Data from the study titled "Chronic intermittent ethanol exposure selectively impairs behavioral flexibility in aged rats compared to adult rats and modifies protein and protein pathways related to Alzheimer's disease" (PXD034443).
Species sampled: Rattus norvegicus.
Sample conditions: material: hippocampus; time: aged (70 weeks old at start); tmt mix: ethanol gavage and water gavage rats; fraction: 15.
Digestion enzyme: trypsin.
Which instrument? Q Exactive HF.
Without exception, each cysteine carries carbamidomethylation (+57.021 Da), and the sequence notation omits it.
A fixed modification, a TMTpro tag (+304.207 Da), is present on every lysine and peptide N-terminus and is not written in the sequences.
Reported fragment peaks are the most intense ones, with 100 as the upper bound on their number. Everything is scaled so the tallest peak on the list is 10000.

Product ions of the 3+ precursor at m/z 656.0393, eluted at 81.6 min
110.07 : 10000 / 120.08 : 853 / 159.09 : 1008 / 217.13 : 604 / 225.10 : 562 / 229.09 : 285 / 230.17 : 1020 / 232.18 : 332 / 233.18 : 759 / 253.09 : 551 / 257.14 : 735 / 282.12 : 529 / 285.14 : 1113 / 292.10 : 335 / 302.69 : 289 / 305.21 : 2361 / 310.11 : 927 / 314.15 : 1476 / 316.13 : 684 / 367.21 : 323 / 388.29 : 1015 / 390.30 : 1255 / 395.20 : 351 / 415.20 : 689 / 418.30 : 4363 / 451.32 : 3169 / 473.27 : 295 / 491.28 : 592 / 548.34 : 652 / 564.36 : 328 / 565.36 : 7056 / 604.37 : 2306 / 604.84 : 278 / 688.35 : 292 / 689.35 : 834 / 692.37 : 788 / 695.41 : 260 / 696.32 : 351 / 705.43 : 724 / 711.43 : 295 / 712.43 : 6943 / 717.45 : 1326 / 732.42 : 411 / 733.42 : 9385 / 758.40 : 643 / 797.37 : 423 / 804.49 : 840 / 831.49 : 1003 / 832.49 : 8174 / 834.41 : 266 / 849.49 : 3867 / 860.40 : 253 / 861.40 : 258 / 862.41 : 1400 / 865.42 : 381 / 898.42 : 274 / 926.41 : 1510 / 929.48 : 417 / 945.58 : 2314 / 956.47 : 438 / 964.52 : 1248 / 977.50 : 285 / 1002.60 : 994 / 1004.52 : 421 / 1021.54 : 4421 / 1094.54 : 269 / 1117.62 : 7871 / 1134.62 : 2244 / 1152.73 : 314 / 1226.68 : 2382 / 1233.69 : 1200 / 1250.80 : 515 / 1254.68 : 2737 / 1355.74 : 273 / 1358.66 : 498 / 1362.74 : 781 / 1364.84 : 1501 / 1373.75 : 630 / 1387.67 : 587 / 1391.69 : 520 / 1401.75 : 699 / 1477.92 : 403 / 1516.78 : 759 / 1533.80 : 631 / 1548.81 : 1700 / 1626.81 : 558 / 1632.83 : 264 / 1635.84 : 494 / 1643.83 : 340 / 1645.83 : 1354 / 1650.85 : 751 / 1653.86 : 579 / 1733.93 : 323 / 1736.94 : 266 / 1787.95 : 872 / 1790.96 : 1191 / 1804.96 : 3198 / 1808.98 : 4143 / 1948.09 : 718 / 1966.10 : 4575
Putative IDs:
  IWEVIGDHFNK - 99%
Monoisotopic mass: 1965.0969 Da
Error: -0.4 ppm
Share of listed intensity explained: 70%
Cleavages seen: 10 of 10
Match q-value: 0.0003
Peak assignments:
H immonium: 110.07
F immonium: 120.08
W immonium: 159.09
internal DH-CO: 225.10
internal DH: 253.09
internal HF-CO: 257.14
internal HF: 285.14
cleaved tag: 305.21
internal GDH: 310.11
internal WE: 316.13
a_1: 390.30
internal WEV: 415.20
b_1: 418.30
y_1: 451.32
y_2-NH3: 548.34
y_2: 565.36
y_3-NH3: 695.41
a_3: 705.43
y_3: 712.43
b_3: 733.42
b_10^2: 758.40
a_4: 804.49
b_4: 832.49
y_4: 849.49
b_5: 945.58
y_5: 964.52
b_6: 1002.60
y_6-NH3: 1004.52
y_6: 1021.54
b_7: 1117.62
y_7: 1134.62
a_8: 1226.68
y_8: 1233.69
b_8: 1254.68
y_9: 1362.74
a_9: 1373.75
b_9: 1401.75
y_10: 1548.81
parent: 1966.10